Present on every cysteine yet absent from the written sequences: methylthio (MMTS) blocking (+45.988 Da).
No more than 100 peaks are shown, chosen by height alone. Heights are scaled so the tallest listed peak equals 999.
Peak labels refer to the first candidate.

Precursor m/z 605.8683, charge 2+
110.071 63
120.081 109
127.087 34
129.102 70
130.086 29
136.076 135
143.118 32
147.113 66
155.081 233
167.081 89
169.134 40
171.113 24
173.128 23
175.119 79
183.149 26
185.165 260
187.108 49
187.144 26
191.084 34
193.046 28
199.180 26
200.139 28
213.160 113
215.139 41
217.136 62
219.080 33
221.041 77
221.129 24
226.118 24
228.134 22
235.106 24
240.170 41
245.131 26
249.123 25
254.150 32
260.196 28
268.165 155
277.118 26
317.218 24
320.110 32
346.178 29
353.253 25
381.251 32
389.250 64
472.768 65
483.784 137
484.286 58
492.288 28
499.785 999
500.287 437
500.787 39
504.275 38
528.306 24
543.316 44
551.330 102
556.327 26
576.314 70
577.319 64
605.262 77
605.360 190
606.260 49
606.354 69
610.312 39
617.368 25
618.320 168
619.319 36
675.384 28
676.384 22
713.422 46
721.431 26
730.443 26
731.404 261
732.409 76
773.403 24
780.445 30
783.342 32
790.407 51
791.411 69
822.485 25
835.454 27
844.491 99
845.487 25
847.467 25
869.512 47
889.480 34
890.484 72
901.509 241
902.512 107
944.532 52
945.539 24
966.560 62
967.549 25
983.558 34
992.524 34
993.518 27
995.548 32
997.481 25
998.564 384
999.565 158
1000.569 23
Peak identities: 127.087 = int PG-CO, 143.118 = int GI-CO, 155.081 = int PG, 171.113 = int GI, 175.119 = y1, 185.165 = a2, 187.144 = int TL-CO, 200.139 = int LN-CO, 213.160 = b2, 215.139 = int TL, 228.134 = int LN, 268.165 = int LPG, 381.251 = int LPGI, 389.250 = y3, 499.785 = y9^2, 500.287 = y9^2 13C, 500.787 = y9^2 13C2, 504.275 = y4, 556.327 = y10^2, 618.320 = y5, 619.319 = y5 13C, 731.404 = y6, 732.409 = y6 13C, 844.491 = y7, 845.487 = y7 13C, 901.509 = y8, 902.512 = y8 13C, 998.564 = y9, 999.565 = y9 13C, 1000.569 = y9 13C2
Potential peptides: {"VLPGILNDTLR": "very likely"}
Elemental formula: C54H95N15O16 | Mass error: +11.5 ppm | Cleavages seen: 9 of 10 | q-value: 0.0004 | Order not fixed by the main ion series: T9-L10

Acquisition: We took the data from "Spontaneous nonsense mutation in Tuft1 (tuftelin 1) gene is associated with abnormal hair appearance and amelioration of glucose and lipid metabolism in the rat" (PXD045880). The sample derives from Rattus norvegicus. Sample details: strain: BXH6 recombinant inbred; material: liver; genotype: Tuft1 nonsense mutant. The digestion used trypsin. Tandem mass spectra were obtained on Orbitrap Exploris 480 by means of HCD fragmentation.